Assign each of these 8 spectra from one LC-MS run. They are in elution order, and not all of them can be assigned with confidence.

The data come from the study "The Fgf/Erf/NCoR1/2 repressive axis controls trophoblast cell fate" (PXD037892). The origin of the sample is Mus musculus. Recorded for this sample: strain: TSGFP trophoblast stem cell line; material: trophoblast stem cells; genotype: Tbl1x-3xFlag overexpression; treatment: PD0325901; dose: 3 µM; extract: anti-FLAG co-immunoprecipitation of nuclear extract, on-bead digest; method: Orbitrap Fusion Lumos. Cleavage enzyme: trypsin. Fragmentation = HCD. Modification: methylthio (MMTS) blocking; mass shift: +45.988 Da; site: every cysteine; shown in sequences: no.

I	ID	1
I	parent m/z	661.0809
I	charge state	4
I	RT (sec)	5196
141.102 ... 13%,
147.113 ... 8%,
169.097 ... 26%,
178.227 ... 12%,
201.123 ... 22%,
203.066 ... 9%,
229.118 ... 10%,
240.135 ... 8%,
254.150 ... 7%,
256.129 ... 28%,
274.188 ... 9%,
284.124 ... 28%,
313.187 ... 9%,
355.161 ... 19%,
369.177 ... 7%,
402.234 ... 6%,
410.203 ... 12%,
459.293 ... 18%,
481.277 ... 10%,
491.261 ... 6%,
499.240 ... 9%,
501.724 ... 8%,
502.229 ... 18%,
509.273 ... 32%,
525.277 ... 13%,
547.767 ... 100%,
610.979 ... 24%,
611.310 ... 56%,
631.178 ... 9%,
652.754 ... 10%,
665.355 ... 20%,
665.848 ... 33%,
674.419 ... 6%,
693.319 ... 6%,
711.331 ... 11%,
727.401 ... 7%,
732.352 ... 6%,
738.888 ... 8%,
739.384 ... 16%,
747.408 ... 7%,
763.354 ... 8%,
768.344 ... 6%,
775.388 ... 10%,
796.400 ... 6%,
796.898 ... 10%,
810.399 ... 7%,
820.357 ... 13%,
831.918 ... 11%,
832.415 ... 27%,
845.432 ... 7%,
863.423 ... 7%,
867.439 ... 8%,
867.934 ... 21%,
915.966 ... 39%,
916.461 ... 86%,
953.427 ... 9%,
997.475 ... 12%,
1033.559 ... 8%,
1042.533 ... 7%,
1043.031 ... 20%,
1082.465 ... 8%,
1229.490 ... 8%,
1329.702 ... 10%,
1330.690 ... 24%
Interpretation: DSVPASPGVPAADFPAETEQ[Deamidated]SKPSKK
Est. probability: 98%
Fragment annotation:
| m/z | ion |
|---|---|
| 147.113 | y1+ |
| 203.066 | b2+ |
| 240.135 | PAA internal |
| 254.150 | PGV internal |
| 256.129 | PAS internal |
| 284.124 | b3-H2O+ |
| 313.187 | SKP internal |
| 355.161 | PAAD internal |
| 402.234 | y7++ |
| 410.203 | PASPG internal |
| 459.293 | y4+ |
| 502.229 | PAADF internal |
| 509.273 | PASPGV internal |
| 611.310 | y17+++ |
| 665.848 | y12++ |
| 674.419 | y6+ |
| 693.319 | b8-H2O+ |
| 711.331 | b8+ |
| 739.384 | y13++ |
| 796.898 | y14++ |
| 810.399 | b9+ |
| 832.415 | y15++ |
| 867.934 | y16++ |
| 916.461 | y17++ |
| 1033.559 | y9+ |
| 1043.031 | y20++ |
| 1330.690 | y12+ |

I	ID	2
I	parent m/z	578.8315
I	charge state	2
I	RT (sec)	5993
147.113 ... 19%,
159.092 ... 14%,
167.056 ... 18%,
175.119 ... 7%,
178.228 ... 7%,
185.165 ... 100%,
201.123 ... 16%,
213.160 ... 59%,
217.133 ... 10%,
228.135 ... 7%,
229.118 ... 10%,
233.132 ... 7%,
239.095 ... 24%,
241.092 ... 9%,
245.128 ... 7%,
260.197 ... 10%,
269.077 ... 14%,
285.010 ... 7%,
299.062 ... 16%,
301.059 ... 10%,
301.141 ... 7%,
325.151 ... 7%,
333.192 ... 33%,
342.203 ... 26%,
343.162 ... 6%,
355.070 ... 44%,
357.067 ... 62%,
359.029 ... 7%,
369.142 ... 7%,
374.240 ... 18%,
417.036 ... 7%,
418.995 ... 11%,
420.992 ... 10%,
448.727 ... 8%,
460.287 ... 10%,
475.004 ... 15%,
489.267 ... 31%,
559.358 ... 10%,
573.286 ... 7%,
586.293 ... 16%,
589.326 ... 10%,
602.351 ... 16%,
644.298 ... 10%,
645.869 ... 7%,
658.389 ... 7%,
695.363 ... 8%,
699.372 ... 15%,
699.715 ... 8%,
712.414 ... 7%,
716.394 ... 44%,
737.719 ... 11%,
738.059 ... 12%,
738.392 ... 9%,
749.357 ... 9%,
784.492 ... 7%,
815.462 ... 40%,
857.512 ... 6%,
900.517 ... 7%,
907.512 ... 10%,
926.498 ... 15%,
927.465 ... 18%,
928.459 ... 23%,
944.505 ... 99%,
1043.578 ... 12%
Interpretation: LVEVNLN[Deamidated]NIK
Est. probability: 95%
Fragment annotation:
| m/z | ion |
|---|---|
| 147.113 | y1+ |
| 185.165 | a2+ |
| 201.123 | VE-CO internal |
| 213.160 | b2+ |
| 228.135 | NL internal |
| 229.118 | VE internal |
| 260.197 | y2+ |
| 325.151 | EVN-H2O internal |
| 342.203 | b3+ |
| 343.162 | EVN internal |
| 374.240 | y3+ |
| 489.267 | y4+ |
| 602.351 | y5+ |
| 699.372 | y6-NH3+ |
| 716.394 | y6+ |
| 815.462 | y7+ |
| 926.498 | y8-H2O+ |
| 944.505 | y8+ |
| 1043.578 | y9+ |

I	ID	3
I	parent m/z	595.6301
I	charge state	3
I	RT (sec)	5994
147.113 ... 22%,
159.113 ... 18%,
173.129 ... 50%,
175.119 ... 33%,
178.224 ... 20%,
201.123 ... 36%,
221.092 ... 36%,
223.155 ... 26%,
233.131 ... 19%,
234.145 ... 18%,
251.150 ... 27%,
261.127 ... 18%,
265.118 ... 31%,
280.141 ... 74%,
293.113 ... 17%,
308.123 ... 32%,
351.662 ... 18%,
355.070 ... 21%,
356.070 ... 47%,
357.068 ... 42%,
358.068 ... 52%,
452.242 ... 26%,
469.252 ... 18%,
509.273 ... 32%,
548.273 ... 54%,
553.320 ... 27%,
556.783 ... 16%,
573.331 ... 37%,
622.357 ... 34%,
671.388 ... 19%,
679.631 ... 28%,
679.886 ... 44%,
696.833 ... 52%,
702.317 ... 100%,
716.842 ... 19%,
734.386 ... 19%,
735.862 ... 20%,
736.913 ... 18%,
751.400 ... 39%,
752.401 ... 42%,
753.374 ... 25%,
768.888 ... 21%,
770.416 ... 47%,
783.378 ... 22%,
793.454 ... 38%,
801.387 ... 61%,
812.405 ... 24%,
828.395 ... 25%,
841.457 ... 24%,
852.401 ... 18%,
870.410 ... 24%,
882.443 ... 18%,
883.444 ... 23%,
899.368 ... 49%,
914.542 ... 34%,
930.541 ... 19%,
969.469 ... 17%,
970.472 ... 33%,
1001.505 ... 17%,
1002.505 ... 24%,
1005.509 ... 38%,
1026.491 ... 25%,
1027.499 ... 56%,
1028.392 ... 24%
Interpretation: AAHIFNESLVCHQIR with an M+1 precursor
Est. probability: 99%
Fragment annotation:
| m/z | ion |
|---|---|
| 175.119 | y1+ |
| 280.141 | b3+ |
| 351.662 | y5++ |
| 469.252 | AHIF internal |
| 553.320 | y4+ |
| 702.317 | y5+ |
| 783.378 | b7+ |
| 801.387 | y6+ |
| 812.405 | y13-H2O++ |
| 852.401 | b8-H2O+ |
| 870.410 | b8+ |
| 1001.505 | y8+ |
| 1002.505 | y8+ isotope |

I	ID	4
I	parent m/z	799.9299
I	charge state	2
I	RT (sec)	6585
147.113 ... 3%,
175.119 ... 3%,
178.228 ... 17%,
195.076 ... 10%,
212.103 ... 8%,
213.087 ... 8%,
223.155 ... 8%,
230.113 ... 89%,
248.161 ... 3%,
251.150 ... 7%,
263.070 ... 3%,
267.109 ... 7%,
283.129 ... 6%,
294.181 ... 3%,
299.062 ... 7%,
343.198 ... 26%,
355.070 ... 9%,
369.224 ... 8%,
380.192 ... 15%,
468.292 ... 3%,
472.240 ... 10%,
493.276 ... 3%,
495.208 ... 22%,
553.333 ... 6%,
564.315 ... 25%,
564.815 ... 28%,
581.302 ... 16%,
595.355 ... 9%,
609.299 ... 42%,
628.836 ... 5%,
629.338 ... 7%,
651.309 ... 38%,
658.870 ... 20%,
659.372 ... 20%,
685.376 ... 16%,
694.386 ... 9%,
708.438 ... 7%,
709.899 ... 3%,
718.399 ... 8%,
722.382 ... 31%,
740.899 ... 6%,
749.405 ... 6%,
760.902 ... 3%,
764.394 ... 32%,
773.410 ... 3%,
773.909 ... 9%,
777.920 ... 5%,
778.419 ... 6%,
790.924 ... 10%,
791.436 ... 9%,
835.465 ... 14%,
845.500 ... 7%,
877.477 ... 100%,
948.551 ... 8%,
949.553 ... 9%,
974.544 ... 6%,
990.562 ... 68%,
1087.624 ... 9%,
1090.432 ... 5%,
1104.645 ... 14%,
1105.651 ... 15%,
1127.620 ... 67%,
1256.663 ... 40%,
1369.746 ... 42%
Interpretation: TQLEHILLRPDTY
Est. probability: 99%
Cleavage: one end was not made by the enzyme
Fragment annotation:
| m/z | ion |
|---|---|
| 212.103 | b2-H2O+ |
| 213.087 | b2-NH3+ |
| 223.155 | HI-CO internal |
| 230.113 | b2+ |
| 251.150 | HI internal |
| 267.109 | EH internal |
| 283.129 | y2+ |
| 343.198 | b3+ |
| 380.192 | LEH internal |
| 472.240 | b4+ |
| 493.276 | LEHI internal |
| 495.208 | y4+ |
| 564.315 | y9++ |
| 564.815 | y9++ isotope |
| 581.302 | a5+ |
| 609.299 | b5+ |
| 628.836 | y10++ |
| 629.338 | y10++ isotope |
| 651.309 | y5+ |
| 658.870 | b11++ |
| 659.372 | b11++ isotope |
| 685.376 | y11++ |
| 694.386 | a6+ |
| 722.382 | b6+ |
| 740.899 | y12-NH3++ |
| 749.405 | y12++ |
| 764.394 | y6+ |
| 790.924 | parent-H2O++ |
| 835.465 | b7+ |
| 877.477 | y7+ |
| 948.551 | b8+ |
| 949.553 | b8+ isotope |
| 990.562 | y8+ |
| 1087.624 | b9-NH3+ |
| 1104.645 | b9+ |
| 1105.651 | b9+ isotope |
| 1127.620 | y9+ |
| 1256.663 | y10+ |
| 1369.746 | y11+ |

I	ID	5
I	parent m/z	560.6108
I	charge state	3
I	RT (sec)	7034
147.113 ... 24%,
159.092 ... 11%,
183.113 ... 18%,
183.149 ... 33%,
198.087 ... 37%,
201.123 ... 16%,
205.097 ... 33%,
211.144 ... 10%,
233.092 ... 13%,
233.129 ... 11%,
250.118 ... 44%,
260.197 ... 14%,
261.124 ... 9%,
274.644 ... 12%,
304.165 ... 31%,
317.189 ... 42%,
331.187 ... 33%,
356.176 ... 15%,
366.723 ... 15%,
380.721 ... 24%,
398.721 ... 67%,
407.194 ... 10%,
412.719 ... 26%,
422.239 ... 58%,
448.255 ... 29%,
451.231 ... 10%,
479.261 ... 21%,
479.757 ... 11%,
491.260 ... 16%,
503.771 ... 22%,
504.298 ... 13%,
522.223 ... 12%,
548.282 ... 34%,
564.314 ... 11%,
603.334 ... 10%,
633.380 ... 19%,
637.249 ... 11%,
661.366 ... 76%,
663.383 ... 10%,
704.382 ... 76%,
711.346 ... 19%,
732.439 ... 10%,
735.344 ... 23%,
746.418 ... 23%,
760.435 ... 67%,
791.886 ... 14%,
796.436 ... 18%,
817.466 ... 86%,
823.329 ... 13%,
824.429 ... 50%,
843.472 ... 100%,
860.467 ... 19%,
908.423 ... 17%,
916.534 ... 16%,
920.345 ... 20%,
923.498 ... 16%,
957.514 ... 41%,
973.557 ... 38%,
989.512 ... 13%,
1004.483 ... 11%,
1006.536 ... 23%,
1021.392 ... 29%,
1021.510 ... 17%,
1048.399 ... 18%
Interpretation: PLDAYMEEVKEEVK
Est. probability: 40%
Fragment annotation:
| m/z | ion |
|---|---|
| 147.113 | y1+ |
| 183.149 | a2+ |
| 211.144 | b2+ |
| 735.344 | y12++ |
| 791.886 | y13++ |
| 860.467 | y7+ |
| 989.512 | y8+ |

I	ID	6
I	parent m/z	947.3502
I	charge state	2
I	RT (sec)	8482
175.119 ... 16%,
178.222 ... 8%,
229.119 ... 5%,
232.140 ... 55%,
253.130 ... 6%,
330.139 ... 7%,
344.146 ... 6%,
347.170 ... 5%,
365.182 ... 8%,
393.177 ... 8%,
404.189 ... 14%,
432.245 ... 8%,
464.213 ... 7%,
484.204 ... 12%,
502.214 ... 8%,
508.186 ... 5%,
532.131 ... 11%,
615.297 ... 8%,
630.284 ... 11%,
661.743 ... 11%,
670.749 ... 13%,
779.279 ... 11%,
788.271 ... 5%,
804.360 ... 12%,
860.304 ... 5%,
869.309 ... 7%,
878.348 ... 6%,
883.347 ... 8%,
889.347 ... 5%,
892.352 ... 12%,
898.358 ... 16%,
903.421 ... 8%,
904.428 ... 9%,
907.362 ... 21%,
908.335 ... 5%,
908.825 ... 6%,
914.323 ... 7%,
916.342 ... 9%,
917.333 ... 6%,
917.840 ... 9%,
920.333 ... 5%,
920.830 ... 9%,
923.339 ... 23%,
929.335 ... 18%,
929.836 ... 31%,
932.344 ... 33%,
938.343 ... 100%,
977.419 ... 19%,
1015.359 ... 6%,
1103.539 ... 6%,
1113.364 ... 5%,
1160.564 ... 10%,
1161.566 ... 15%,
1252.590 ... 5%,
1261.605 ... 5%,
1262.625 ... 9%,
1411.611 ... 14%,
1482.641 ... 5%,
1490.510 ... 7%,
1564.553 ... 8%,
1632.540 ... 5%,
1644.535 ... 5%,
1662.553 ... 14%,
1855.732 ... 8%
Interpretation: GVSGSCNIDVVCPEGDGR with a calcium ion in place of two protons (+37.947 Da); the site is not settled
Est. probability: 90%
Fragment annotation:
| m/z | ion |
|---|---|
| 175.119 | y1+ |
| 232.140 | y2+ |
| 330.139 | y3-NH3+ |
| 347.170 | y3+ |
| 404.189 | y4+ |
| 630.284 | y6+ |
| 670.749 | y12-NH3++ |
| 779.279 | y7+ |
| 788.271 | y14-H2O++ |
| 860.304 | y16-H2O++ |
| 869.309 | y16++ |
| 878.348 | y8+ |
| 938.343 | parent-H2O++ |
| 977.419 | y9+ |
| 1113.364 | y10-NH3+ |
| 1490.510 | b14+ |
| 1644.535 | b16-H2O+ |
| 1662.553 | b16+ |

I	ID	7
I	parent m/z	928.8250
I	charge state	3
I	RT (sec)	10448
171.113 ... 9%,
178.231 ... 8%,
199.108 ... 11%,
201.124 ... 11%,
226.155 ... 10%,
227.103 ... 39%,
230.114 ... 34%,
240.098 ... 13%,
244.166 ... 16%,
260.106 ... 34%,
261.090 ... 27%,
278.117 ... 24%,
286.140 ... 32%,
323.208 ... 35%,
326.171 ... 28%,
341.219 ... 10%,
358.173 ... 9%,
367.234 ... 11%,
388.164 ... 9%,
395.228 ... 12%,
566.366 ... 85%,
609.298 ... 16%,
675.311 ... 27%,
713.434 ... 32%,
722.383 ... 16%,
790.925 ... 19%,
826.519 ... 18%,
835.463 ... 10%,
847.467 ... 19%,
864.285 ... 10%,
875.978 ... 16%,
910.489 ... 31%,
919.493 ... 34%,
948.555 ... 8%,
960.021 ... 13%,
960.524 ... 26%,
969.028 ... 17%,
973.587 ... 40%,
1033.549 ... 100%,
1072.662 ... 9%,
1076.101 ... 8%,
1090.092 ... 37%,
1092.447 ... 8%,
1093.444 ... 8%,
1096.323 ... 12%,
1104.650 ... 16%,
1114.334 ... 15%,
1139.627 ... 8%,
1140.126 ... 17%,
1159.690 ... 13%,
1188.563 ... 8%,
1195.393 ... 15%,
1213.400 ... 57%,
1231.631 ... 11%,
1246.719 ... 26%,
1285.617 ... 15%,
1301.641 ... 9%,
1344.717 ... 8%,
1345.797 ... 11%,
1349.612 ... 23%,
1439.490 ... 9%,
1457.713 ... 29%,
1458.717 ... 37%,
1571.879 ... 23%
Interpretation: TQLEHILLRPDTYIGSVELVTQQM
Est. probability: 99%
Cleavage: one end was not made by the enzyme
Fragment annotation:
| m/z | ion |
|---|---|
| 230.114 | b2+ |
| 260.106 | y2-H2O+ |
| 261.090 | y2-NH3+ |
| 278.117 | y2+ |
| 326.171 | b3-NH3+ |
| 358.173 | TQQ internal |
| 388.164 | y3-H2O+ |
| 609.298 | b5+ |
| 722.383 | b6+ |
| 790.925 | b13++ |
| 835.463 | b7+ |
| 847.467 | b14++ |
| 875.978 | b15++ |
| 910.489 | b16-H2O++ |
| 919.493 | b16++ |
| 948.555 | b8+ |
| 960.021 | b17-H2O++ |
| 960.524 | b17-NH3++ |
| 969.028 | b17++ |
| 1033.549 | b18++ |
| 1090.092 | b19++ |
| 1104.650 | b9+ |
| 1139.627 | b20++ |
| 1140.126 | b20++ isotope |

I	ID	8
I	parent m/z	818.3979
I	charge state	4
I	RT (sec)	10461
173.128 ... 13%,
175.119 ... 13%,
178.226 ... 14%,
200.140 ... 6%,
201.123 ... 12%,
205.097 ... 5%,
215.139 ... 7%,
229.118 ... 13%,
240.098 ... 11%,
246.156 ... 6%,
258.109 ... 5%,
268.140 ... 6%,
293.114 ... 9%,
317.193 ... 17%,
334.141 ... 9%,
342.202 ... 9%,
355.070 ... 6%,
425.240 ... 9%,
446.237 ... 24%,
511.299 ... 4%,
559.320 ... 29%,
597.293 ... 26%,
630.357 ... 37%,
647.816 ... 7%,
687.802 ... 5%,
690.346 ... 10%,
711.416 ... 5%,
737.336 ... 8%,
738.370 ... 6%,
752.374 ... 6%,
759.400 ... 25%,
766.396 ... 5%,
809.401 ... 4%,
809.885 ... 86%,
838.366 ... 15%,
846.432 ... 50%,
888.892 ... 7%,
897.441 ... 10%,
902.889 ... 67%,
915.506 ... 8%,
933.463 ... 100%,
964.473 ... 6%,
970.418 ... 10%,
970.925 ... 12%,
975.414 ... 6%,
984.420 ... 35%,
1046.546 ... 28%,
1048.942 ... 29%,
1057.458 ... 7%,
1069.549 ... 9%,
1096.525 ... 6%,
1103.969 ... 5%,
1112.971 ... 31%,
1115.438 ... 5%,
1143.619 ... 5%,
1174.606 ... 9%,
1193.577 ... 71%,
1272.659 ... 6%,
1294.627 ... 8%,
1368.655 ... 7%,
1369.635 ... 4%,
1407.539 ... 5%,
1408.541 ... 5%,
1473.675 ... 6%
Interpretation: unidentified